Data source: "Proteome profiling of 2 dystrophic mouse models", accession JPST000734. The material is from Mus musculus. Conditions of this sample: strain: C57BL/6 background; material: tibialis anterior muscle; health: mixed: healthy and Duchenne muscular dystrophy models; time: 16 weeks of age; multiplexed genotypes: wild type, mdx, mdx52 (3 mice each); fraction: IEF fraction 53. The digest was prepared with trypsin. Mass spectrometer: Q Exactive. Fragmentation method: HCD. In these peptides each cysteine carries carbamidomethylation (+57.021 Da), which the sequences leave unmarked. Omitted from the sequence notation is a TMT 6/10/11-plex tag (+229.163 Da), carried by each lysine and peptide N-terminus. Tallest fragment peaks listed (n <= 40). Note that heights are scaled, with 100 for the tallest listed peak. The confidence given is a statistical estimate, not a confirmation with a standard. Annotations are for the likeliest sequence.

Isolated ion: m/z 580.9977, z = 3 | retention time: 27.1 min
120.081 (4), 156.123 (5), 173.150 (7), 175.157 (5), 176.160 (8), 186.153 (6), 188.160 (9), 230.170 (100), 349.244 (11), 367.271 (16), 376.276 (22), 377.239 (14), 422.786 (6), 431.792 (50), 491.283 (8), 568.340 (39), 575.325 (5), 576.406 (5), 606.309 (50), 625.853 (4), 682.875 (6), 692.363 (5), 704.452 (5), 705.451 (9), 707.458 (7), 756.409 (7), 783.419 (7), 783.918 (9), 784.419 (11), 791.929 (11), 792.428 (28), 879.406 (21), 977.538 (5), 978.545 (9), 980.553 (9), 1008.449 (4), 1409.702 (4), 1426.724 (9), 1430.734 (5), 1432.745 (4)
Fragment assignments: 230.17: cleaved tag, 431.79: y3++, 606.31: b3, 568.34: y6++, 376.28: y1, 879.41: b6, 367.27: y2++, 377.24: b1, 349.24: a1, 491.28: b2, 682.88: y8++, 422.79: y3-H2O++, 575.33: precursor-NH3+++, 625.85: y7++, 1008.45: b7, 120.08: imm. F
Match: FNDGTDEKK - 0.99
Elemental formula: C68[13C]12H128N15[15N]3O24
Calculated monoisotopic mass: 1739.9662 Da
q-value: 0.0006
Residues whose order the peaks leave open: G4-D6